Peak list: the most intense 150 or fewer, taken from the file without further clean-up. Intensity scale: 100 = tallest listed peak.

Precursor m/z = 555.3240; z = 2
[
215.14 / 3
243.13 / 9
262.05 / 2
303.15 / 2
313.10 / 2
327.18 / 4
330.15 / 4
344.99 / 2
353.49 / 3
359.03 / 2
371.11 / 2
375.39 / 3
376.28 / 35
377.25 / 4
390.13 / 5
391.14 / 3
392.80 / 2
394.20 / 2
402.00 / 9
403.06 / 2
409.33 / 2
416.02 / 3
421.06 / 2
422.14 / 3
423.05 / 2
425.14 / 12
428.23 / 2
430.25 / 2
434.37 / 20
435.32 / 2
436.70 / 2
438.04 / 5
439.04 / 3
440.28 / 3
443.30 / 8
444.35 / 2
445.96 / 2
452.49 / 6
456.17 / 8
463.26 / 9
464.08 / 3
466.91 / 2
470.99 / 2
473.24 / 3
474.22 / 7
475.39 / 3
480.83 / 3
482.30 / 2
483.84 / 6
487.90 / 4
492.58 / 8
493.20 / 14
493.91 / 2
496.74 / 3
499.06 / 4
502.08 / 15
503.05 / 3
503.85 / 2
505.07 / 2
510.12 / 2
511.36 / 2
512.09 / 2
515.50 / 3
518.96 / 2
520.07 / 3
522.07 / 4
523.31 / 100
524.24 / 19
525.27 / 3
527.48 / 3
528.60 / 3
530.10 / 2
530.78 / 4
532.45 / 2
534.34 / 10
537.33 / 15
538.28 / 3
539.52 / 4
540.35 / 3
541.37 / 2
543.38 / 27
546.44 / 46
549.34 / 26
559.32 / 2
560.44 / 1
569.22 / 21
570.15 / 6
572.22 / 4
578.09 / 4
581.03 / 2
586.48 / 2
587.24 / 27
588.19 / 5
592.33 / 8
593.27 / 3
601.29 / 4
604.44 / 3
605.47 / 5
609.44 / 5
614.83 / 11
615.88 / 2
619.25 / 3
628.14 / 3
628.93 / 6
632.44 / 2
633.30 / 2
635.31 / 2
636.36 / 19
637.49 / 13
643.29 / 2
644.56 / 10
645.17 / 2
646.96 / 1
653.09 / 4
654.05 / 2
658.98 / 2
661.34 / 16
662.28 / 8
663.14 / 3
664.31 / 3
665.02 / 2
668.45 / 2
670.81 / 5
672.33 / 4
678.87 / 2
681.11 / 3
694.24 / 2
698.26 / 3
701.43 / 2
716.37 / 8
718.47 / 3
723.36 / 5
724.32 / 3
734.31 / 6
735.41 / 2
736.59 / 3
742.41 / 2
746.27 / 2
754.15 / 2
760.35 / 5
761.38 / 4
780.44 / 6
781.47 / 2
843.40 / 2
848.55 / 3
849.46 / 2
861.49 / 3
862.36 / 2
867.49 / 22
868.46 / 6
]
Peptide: LESGSIFK(+229.16) 99%
PTMs: a TMT 6/10/11-plex tag on K8; Precursor error: +0.3 ppm; Intensity explained: 43%; Bond coverage: 5 of 7; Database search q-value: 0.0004; Observed mass: 1108.633 Da; Residues the ladder does not order: L1-E2, G4-S5
Matched peaks: a2 at 215.14; b2 at 243.13; b3 at 330.15; y1 at 376.28; y1 13C at 377.25; y6^2 at 434.37; b5-H2O at 456.17; b5 at 474.22; b5 13C at 475.39; y2 at 523.31; y2 13C at 524.24; precursor-H2O^2 at 546.44; b6-H2O at 569.22; b6-H2O 13C at 570.15; b6 at 587.24; b6 13C at 588.19; y3 at 636.36; b7-H2O at 716.37; b7 at 734.31; b7 13C at 735.41; y5 at 780.44; y5 13C at 781.47; y6 at 867.49; y6 13C at 868.46

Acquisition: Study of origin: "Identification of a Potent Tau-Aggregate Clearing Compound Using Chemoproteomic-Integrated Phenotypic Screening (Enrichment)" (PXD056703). The sample analysed here came from Homo sapiens. Sample details: strain: SH-SY5Y; material: cell lysate; extract: streptavidin enrichment of probe-labelled proteins. The digestion used trypsin. Instrument: Orbitrap Fusion Lumos (fragmentation by CID). Low-resolution MS/MS; allow 0.5 m/z on fragment masses.